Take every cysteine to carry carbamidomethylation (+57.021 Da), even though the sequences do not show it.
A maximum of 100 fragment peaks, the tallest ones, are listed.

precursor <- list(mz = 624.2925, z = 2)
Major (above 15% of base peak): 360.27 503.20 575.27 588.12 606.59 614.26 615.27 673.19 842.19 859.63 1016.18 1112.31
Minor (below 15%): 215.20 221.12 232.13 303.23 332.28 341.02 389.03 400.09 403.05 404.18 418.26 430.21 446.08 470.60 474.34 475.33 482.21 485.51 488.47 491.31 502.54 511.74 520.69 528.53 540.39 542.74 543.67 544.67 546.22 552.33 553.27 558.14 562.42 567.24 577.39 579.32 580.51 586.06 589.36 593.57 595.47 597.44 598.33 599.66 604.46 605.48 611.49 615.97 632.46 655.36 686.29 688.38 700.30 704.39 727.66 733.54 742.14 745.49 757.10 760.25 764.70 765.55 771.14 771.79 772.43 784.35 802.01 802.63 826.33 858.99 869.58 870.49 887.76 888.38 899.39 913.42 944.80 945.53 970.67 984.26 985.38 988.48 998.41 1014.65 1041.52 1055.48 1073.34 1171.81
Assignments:
ion	m/z
y2	232.13
y3	303.23
y4	360.27
b4	389.03
b5	446.08
a6	475.33
y5	488.47
b6	503.20
y12 2+	540.39
y6	575.27
b7-H2O	598.33
y7-H2O	614.26
precursor-H2O 2+	615.27
b8-H2O	655.36
b8	673.19
y8	745.49
b9	760.25
y9	802.63
y10	859.63
b10-H2O	870.49
b10	888.38
b11	945.53
b12-H2O	998.41
b12	1016.18
b13-H2O	1055.48
b13	1073.34
Plausible peptides: {"[Gln->pyro-Glu]-QGGYGGLGSQGAGR": "99%"}
PTMs: cyclisation to pyroglutamate on the N-terminus
Elemental formula: C51H78N18O19
Theoretical neutral mass: 1246.5691 Da
Mass error: +1.1 ppm
Bonds covered: 10 of 13
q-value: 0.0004
Measured neutral mass: 1246.570 Da

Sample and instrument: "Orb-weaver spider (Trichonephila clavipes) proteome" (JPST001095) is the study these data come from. Sample: Trichonephila clavipes. Sample conditions: material: dragline silk. Proteins were digested with trypsin. Acquisition was done on LTQ Orbitrap. MS2 resolution: low (0.5 m/z tolerance).